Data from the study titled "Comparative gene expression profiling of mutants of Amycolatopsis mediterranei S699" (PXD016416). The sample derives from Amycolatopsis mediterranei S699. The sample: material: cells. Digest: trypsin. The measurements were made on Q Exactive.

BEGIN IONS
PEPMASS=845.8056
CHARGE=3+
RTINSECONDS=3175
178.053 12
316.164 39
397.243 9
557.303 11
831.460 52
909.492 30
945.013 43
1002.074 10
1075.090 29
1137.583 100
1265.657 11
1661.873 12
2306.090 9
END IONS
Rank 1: FAPAFLAGVPSLVKPASSTAYLTAR
ID confidence: good, 90%
Not ruled out: none found
Formula: C119H187N29O32
Theoretical neutral mass: 2534.3897 Da
Intensity explained: 91%
Cleavages seen: 7 of 24
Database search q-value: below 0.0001
Taxon: Amycolatopsis mediterranei
Observed mass: 2534.395 Da
Order not fixed by the main ion series: F1-P3, F5-L6, G8-V9, P10-V13, P15-R25
Assignments:
* 1137.58 = y11
* 831.46 = y16(2+)
* 945.01 = y19(2+)
* 316.16 = b3
* 909.49 = y18(2+)
* 1075.09 = y21(2+)
* 1661.87 = y16
* 557.30 = internal-PAFLAG
* 1265.66 = y12
* 397.24 = internal-VPSL